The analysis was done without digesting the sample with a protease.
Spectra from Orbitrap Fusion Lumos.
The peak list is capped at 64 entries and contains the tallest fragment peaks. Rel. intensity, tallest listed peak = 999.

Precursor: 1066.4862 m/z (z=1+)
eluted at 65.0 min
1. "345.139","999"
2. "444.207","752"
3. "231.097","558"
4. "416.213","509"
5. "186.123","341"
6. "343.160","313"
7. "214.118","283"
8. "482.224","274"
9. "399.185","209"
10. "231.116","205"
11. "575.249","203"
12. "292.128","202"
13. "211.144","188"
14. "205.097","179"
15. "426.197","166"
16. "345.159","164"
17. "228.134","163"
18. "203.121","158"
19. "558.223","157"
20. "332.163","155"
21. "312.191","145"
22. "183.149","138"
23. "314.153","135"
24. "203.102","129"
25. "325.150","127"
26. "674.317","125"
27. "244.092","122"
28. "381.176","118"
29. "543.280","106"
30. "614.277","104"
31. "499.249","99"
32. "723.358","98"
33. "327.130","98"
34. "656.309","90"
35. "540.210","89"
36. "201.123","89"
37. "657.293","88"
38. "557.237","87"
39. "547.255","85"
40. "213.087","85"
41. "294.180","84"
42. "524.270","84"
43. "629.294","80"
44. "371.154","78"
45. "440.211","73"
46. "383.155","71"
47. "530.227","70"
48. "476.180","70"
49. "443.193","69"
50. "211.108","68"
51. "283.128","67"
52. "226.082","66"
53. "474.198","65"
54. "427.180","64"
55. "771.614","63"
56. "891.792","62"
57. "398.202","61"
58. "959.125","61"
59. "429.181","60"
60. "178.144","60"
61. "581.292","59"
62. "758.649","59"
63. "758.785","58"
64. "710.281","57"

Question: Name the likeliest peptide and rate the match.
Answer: TENVMVTSW
How sure: 99%
Not ruled out: none in contention

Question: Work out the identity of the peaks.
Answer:
- 203.102: a2
- 205.097: y1
- 231.097: b2
- 292.128: y2
- 314.153: int(MVT-H2O)
- 325.150: int(ENV-H2O)
- 332.163: int(MVT)
- 343.160: int(ENV)
- 345.139: b3
- 345.159: int(NVM)
- 416.213: a4
- 426.197: b4-H2O
- 427.180: b4-NH3
- 444.207: b4
- 474.198: int(ENVM)
- 547.255: a5
- 557.237: b5-H2O
- 558.223: b5-NH3
- 575.249: b5
- 656.309: b6-H2O
- 657.293: b6-NH3
- 674.317: b6